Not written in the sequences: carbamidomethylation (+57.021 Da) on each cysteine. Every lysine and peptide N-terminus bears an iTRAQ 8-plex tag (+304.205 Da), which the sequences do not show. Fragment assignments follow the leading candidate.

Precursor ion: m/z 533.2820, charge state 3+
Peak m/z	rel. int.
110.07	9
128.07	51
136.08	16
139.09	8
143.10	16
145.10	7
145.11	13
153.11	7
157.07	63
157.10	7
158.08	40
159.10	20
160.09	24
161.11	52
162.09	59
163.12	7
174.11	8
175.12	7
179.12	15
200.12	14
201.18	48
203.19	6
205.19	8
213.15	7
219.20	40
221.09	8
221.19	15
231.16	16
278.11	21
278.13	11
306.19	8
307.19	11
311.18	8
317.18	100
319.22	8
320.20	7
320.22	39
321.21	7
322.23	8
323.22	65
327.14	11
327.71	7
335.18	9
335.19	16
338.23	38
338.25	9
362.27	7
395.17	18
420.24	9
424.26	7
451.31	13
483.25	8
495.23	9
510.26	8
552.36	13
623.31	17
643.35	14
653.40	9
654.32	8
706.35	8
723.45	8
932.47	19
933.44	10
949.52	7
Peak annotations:
immonium Y: 136.08
y1: 451.31
y2: 552.36
b3: 623.31
b4-CH4SO: 706.35
Ranked matches:
1. GM[Oxidation]NM[Oxidation]YLTK (favoured)
Observed mass: 1596.824 Da

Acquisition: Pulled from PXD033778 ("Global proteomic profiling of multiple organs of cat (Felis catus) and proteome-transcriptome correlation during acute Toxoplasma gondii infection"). The sample originates from Felis catus. Experimental condition: time: 7 days post-infection. Peptides were generated by digestion with trypsin. The instrument in this experiment was TripleTOF 5600.